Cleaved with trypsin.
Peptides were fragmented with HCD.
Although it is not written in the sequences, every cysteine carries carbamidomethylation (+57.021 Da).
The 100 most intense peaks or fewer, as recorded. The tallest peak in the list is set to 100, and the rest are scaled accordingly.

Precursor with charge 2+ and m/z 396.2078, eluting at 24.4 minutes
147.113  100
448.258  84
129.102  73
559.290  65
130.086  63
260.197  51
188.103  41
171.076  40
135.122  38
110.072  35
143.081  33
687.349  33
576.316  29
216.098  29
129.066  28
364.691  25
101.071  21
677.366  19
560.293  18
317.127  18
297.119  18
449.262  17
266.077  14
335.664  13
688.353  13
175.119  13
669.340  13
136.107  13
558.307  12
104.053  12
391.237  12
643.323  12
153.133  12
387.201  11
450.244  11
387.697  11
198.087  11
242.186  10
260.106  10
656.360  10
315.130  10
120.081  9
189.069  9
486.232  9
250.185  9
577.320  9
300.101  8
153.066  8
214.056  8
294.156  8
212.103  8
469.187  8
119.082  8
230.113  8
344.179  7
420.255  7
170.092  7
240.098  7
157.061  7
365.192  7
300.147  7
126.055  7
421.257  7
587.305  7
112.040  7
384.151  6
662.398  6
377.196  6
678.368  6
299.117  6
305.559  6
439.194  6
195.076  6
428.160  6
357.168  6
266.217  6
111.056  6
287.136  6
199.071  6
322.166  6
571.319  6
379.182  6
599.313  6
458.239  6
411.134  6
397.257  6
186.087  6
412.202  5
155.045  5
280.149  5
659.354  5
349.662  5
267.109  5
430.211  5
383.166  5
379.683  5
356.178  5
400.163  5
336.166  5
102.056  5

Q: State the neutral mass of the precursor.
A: 790.401 Da, from (m/z − 1.00728) × 2.

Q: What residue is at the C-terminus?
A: Lysine (K).

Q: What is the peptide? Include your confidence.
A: NTQGMLK
Posterior probability: 0.99
Next best: -

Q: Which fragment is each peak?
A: y1 (147.113) | y4 (448.258) | y1-H2O (129.102) | y5-NH3 (559.290) | y1-NH3 (130.086) | y2 (260.197) | a2 (188.103) | y5 (576.316) | b2 (216.098) | Q immonium (101.071) | y6 (677.366) | y5-NH3 13C (560.293) | int QGM (317.127) | y4 13C (449.262) | M immonium (104.053) | y3 (391.237) | parent-H2O++ (387.201) | parent-NH3++ (387.697) | b2-H2O (198.087) | y2-H2O (242.186) | y5 13C (577.320) | b4-NH3 (384.151) | y6 13C (678.368) | int TQG (287.136) | b2-NH3 (199.071) | y5-NH3++ (280.149) | y6-H2O (659.354) | int QGML (430.211) | b4-H2O (383.166)

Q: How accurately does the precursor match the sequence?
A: The error is +0.4 ppm, given a calculated m/z of 396.2076.

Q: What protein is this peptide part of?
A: Myosin-4 (Myh4, Q5SX39), residues 1649 to 1655.

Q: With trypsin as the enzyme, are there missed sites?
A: No missed sites.

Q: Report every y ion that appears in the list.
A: y1, y2, y3, y4, y5 and y6.